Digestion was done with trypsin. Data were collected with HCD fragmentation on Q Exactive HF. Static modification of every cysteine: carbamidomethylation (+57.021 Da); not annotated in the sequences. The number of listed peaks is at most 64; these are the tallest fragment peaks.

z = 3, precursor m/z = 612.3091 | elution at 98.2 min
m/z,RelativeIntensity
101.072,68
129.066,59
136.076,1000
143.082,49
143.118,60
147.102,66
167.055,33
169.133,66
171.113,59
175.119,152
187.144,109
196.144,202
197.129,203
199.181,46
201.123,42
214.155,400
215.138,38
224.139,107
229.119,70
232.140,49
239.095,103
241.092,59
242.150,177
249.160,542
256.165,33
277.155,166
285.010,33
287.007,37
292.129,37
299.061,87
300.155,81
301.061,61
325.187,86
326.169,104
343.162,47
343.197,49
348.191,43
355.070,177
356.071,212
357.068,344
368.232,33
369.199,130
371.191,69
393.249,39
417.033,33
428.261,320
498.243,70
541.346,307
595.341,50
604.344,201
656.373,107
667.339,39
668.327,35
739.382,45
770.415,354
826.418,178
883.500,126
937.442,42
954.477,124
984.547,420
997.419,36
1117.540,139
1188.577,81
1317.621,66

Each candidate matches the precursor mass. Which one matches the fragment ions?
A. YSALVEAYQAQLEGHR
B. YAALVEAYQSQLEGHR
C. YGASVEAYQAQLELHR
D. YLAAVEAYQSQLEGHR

D, YLAAVEAYQSQLEGHR.

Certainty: high
Annotation: 101.072: Imm-Q, 136.076: Imm-Y, 175.119: y1, 242.150: internal AAV, 249.160: a2, 256.165: internal LAA, 277.155: b2, 300.155: internal AVE, 348.191: b3, 369.199: y3, 371.191: internal QLE, 498.243: y4, 739.382: y6, 826.418: y7, 937.442: y8-NH3, 954.477: y8, 1117.540: y9, 1188.577: y10, 1317.621: y11